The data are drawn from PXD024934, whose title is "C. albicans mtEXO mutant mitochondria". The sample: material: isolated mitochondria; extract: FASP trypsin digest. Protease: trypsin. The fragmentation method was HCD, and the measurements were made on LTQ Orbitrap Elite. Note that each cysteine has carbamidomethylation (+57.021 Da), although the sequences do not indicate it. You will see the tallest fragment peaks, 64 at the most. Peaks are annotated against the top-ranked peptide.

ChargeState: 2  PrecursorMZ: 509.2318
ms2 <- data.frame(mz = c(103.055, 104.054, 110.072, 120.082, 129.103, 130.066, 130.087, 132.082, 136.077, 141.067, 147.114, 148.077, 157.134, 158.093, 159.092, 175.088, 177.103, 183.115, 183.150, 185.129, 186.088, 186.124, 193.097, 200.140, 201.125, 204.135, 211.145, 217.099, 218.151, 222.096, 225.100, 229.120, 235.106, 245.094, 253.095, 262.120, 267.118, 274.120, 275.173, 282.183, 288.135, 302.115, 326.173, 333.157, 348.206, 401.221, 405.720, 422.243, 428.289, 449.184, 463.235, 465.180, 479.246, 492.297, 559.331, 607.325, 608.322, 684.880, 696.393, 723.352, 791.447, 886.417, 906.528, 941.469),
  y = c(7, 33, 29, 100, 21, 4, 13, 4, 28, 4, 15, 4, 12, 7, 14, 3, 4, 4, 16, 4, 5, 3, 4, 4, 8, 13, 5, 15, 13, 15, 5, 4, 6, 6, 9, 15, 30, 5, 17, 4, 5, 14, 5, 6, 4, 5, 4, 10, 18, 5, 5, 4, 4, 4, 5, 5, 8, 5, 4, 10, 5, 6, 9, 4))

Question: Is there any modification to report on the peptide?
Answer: No.

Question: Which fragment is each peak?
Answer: 104.05 [immonium M] | 120.08 [immonium F] | 129.10 [y1-H2O] | 130.09 [y1-NH3] | 136.08 [immonium Y] | 147.11 [y1] | 159.09 [immonium W] | 186.12 [y2-H2O] | 204.14 [y2] | 267.12 [a2] | 274.12 [int(DW-CO)] | 275.17 [y3] | 302.12 [int(DW)] | 422.24 [y4] | 449.18 [int(DWF)] | 465.18 [int(YDW)] | 608.32 [y5] | 723.35 [y6] | 886.42 [y7]

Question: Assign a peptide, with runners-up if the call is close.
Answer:
- MYDWFAGK: 0.99